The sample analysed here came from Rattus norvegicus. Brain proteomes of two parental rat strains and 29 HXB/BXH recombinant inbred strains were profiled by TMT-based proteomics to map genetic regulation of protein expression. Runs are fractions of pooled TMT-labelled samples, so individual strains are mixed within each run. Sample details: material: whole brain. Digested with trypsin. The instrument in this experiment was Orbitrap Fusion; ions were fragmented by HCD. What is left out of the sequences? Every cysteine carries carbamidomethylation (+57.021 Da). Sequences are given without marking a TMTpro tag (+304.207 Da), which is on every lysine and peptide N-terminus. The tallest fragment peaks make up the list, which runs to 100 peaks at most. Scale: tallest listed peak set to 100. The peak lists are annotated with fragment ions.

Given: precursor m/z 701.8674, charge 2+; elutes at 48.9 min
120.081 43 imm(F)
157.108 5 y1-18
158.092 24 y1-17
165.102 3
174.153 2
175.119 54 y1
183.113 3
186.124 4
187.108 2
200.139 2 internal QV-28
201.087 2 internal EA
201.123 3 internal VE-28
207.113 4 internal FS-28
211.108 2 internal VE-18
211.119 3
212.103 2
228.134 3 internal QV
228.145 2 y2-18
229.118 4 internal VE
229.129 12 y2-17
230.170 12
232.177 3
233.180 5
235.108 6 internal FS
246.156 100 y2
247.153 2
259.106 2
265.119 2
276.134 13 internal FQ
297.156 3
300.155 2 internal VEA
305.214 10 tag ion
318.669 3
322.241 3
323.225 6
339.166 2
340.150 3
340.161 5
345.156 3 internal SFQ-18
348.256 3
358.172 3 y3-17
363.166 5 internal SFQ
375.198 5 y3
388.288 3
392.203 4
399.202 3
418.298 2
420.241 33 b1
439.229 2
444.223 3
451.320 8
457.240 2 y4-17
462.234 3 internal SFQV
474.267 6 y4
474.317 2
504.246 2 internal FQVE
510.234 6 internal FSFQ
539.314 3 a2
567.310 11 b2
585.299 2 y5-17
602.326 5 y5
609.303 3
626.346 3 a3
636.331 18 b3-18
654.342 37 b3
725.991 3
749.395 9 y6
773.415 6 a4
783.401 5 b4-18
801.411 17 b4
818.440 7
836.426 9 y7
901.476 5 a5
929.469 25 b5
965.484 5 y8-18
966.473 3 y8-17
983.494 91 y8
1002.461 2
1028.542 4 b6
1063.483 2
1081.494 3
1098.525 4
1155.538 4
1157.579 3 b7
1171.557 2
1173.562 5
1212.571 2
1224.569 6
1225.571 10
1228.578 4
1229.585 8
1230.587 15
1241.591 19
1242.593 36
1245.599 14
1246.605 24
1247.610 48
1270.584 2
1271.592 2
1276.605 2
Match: DFSFQVEAR [99%]
Monoisotopic mass: 1401.7213 Da; Precursor mass error: -0.8 ppm; Explained intensity: 66%; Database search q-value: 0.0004; Measured neutral mass: 1401.720 Da